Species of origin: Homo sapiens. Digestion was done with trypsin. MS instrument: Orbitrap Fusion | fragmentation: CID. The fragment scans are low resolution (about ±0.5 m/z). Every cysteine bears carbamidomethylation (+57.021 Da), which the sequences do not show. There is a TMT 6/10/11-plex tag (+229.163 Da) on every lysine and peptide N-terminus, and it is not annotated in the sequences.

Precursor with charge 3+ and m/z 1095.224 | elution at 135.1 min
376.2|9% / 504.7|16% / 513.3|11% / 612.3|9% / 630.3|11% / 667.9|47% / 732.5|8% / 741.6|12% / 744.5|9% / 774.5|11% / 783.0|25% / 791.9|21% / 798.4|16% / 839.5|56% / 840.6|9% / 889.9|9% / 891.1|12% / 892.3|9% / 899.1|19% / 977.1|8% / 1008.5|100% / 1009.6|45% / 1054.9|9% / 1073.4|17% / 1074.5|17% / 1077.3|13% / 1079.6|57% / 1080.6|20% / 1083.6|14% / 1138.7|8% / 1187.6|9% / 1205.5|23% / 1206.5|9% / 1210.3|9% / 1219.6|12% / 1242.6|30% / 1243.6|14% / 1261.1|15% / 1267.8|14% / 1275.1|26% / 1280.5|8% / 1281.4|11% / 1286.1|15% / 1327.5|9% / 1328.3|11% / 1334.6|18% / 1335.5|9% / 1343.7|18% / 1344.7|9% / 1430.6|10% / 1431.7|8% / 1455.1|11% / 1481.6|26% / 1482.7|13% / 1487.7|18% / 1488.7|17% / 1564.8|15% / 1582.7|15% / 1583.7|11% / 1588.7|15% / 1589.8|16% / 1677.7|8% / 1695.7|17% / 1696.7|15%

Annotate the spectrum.
* 376.2 = y1
* 513.3 = y2
* 612.3 = y3
* 798.4 = y5
* 1008.5 = y7
* 504.7 = y7++
* 1079.6 = y8
* 1242.6 = y9
* 1343.7 = y10
* 1430.6 = y11
* 1487.7 = y12
* 744.5 = y12++
* 1588.7 = y13
* 630.3 = b4
* 1205.5 = b9
* 1334.6 = b10
* 667.9 = b10++
* 1481.6 = b11
* 1582.7 = b12
* 1695.7 = b13
* 899.1 = b14++
* 1138.7 = b19++
* 1455.1 = b25++
* 1073.4 = b8-H2O
* 1677.7 = b13-H2O
* 839.5 = b13-H2O++
* 889.9 = b14-H2O++
* 1327.5 = y22++ or b23-H2O++
* 1009.6 = y7 iso1
* 1080.6 = y8 iso1
* 1206.5 = b9 iso1
* 1335.5 = b10 iso1
* 1344.7 = y10 iso1
* 1431.7 = y11 iso1
* 1482.7 = b11 iso1
* 1488.7 = y12 iso1
* 1583.7 = b12 iso1
* 1589.8 = y13 iso1
* 1696.7 = b13 iso1

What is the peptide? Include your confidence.
VEGDTCSLNEFTITGSTYAPIGEVHK [0.99]

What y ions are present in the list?
y1, y2, y3, y5, y7, y8, y9, y10, y11, y12 and y13.

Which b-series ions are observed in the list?
b4, b9, b10, b11, b12, b13, b14, b19 and b25.